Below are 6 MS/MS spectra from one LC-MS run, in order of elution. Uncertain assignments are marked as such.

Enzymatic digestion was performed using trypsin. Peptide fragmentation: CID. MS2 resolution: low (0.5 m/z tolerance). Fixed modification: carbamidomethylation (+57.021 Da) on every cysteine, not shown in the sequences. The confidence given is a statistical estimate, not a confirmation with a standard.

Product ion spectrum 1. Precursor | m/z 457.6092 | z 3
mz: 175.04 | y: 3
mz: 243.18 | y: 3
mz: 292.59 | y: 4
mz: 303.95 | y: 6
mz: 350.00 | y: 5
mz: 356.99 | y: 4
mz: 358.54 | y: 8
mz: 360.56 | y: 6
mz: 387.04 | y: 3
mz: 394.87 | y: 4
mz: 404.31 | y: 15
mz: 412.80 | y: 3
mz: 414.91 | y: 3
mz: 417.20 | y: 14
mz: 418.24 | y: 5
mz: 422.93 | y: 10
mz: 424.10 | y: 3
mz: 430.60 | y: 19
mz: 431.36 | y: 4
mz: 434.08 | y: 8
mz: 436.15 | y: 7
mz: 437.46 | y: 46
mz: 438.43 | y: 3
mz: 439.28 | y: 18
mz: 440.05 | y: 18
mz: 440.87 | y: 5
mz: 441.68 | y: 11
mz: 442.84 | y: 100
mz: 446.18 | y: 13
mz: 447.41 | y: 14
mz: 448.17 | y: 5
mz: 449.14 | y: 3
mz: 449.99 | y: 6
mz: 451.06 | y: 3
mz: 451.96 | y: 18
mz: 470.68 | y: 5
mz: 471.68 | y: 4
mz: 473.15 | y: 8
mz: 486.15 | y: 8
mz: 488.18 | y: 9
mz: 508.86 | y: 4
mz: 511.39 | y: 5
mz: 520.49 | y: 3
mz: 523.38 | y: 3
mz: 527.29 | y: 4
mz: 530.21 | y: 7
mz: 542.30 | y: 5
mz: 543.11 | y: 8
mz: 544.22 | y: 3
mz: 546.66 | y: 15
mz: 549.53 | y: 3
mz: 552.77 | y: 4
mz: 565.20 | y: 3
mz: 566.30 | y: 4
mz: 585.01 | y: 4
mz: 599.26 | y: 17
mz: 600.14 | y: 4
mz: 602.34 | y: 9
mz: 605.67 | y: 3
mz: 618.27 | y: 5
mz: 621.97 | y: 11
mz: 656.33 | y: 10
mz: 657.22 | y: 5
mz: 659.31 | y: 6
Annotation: {"175.04": "y1", "659.31": "y5", "599.26": "b6", "451.96": "p-H2O(3+)", "600.14": "b6 iso1"}
Suggested sequence: LSEIVGLRSQLR 0.75

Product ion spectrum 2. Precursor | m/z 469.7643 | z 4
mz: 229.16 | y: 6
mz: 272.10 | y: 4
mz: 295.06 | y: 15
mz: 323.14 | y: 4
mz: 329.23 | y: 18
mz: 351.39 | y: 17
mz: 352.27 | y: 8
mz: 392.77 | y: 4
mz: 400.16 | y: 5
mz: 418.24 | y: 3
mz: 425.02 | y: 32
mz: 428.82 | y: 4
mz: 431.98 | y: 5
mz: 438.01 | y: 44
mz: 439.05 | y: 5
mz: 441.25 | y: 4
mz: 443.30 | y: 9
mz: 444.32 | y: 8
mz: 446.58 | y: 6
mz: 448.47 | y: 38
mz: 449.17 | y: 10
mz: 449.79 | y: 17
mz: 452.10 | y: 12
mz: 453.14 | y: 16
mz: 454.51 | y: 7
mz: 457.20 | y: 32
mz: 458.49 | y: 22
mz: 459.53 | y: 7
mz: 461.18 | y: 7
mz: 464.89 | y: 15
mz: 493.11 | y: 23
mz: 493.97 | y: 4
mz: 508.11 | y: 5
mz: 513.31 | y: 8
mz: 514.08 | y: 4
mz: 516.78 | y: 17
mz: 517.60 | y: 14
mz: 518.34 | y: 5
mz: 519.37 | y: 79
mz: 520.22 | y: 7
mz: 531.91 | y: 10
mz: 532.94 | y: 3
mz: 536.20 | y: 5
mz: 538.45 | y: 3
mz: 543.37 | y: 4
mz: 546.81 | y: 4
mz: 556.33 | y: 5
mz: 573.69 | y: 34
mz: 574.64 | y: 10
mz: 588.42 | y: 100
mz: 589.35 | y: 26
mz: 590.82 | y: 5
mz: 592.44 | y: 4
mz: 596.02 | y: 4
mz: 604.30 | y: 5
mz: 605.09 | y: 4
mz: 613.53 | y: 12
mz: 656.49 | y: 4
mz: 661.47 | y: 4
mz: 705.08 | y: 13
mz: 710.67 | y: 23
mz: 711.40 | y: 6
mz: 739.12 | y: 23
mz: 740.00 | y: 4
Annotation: {"272.10": "y2", "329.23": "y3", "400.16": "y4", "457.20": "y5", "604.30": "y6", "351.39": "y7(2+)", "613.53": "y11(2+)", "531.91": "b8(2+)", "588.42": "b9(2+)", "425.02": "b10(3+)", "710.67": "b11(2+)", "739.12": "b12(2+)", "493.11": "b12(3+)", "516.78": "b13(3+)"}
Suggested sequence: LQRRPFTYLPFGAGPR 0.99

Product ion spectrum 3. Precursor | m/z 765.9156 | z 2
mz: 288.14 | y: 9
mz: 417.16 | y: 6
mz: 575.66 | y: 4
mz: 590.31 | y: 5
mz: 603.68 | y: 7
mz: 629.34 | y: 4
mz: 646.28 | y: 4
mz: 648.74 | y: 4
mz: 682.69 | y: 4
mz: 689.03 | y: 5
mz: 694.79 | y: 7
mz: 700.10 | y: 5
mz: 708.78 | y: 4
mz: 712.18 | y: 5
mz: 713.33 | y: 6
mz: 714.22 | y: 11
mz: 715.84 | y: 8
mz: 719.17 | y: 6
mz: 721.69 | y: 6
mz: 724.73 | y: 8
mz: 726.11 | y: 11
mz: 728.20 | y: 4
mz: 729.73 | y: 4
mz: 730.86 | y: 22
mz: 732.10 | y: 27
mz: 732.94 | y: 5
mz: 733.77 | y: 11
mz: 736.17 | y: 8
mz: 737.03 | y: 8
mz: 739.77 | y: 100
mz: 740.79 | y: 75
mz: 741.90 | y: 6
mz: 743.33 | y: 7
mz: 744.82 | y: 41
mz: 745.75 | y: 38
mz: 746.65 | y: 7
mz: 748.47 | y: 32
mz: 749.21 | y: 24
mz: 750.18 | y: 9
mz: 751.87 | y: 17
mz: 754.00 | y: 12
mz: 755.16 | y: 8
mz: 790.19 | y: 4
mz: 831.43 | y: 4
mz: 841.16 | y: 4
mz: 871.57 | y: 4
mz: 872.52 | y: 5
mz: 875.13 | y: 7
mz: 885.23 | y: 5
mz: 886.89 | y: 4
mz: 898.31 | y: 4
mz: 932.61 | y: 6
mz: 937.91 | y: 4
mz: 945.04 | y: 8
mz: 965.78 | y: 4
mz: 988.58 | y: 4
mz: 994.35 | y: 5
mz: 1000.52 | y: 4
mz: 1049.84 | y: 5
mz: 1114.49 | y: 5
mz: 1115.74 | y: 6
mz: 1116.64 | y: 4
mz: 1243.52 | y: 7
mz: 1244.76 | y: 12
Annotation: {"288.14": "y2", "417.16": "y3", "732.10": "y6", "831.43": "y7", "994.35": "y8", "1114.49": "b10", "1243.52": "b11", "714.22": "y6-H2O", "732.94": "y6 iso1"}
Suggested sequence: GRLLPYVAEDELR 0.90

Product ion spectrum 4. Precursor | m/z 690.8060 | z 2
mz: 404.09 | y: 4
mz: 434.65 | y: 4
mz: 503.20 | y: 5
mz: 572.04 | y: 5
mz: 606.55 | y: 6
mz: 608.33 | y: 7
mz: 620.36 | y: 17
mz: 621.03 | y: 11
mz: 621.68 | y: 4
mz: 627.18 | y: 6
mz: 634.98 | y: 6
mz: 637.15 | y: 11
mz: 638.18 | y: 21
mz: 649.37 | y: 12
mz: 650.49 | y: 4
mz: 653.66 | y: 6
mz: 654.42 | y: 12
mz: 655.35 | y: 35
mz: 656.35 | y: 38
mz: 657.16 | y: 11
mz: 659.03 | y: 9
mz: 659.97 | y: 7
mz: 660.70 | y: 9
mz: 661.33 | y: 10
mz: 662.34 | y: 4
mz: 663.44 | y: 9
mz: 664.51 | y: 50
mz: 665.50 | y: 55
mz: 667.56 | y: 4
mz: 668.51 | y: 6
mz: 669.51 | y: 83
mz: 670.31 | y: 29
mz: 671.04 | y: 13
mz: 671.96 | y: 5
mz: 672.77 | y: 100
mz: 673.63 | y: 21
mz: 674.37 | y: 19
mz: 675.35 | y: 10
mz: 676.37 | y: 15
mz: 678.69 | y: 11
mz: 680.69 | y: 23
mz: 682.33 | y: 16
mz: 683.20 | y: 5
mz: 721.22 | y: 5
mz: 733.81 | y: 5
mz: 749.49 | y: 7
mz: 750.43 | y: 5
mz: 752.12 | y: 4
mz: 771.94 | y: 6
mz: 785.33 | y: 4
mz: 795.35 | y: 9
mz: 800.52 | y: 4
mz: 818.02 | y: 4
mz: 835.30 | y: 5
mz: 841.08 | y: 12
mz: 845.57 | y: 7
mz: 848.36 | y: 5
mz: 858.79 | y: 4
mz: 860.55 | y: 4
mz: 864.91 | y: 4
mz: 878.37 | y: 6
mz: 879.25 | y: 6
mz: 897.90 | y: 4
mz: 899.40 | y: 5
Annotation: {"749.49": "y6", "878.37": "y7", "404.09": "b3", "503.20": "b4"}
Suggested sequence: CDQVESWMVAR 0.90

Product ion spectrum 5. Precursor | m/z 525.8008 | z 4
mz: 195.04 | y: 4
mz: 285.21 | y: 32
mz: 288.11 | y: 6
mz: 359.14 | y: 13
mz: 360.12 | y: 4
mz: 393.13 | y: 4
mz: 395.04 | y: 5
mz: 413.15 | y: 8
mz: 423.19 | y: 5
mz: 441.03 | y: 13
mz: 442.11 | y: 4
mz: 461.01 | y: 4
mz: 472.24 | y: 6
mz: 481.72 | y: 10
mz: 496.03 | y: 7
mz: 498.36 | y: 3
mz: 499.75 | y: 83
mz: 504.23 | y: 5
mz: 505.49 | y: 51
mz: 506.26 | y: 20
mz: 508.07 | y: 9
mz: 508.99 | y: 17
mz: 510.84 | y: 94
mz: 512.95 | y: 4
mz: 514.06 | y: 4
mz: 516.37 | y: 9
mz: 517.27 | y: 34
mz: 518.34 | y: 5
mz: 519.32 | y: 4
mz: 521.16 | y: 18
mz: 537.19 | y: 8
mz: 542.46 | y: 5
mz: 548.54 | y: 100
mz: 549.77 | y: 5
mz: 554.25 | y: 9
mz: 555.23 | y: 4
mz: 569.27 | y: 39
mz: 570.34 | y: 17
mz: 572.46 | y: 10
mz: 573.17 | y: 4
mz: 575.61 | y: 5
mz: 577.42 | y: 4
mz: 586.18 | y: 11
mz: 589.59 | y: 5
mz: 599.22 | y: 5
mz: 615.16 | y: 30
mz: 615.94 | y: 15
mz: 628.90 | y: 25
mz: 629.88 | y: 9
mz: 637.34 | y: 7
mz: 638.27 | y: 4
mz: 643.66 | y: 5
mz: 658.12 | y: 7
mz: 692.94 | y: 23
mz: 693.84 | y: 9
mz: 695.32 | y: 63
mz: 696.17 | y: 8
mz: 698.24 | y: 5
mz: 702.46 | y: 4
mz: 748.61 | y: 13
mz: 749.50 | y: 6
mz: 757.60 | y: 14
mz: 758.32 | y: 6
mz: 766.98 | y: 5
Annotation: {"288.11": "y2", "359.14": "y3", "472.24": "y4", "569.27": "y5", "285.21": "y5(2+)", "510.84": "y13(3+)", "548.54": "y14(3+)", "586.18": "y15(3+)", "615.16": "y16(3+)", "554.25": "b5-NH3", "572.46": "b10-H2O(2+)", "628.90": "b11-H2O(2+)", "692.94": "b12-H2O(2+)", "757.60": "b13-H2O(2+)", "481.72": "y12(3+) or b8(2+)", "360.12": "y3 iso1"}
Suggested sequence: QESLLSRFEALKEPLAIR 0.99

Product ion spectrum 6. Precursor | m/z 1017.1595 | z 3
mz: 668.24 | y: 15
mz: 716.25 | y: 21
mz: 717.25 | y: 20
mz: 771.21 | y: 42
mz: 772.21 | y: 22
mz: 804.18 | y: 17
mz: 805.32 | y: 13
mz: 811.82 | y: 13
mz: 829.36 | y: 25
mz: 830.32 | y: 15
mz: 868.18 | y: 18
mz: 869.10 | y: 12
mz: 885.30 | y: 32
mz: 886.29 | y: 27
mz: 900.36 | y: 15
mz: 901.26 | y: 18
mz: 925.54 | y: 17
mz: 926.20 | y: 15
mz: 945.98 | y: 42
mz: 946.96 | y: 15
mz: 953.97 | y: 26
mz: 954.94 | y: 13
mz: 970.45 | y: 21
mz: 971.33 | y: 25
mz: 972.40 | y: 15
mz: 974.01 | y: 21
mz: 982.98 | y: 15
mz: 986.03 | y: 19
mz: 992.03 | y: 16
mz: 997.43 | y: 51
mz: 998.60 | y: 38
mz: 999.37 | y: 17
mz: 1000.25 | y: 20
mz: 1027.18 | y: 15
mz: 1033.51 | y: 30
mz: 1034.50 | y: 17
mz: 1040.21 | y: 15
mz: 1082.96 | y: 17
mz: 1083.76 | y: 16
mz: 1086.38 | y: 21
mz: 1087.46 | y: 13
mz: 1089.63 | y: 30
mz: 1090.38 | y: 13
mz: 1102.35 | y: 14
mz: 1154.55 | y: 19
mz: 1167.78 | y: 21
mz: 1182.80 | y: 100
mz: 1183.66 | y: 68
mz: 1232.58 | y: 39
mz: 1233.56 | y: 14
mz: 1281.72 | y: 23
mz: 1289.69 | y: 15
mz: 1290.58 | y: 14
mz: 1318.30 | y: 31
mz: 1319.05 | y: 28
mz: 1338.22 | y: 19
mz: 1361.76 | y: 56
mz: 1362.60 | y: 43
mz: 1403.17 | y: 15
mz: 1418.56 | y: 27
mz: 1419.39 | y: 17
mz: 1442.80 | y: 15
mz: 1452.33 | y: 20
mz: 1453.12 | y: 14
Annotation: {"771.21": "y7", "885.30": "y8", "901.26": "b8", "1082.96": "b19(2+)", "772.21": "y7 iso1"}
Suggested sequence: LDTLVDFPISDLDMSEFLINPNAGPCR 0.60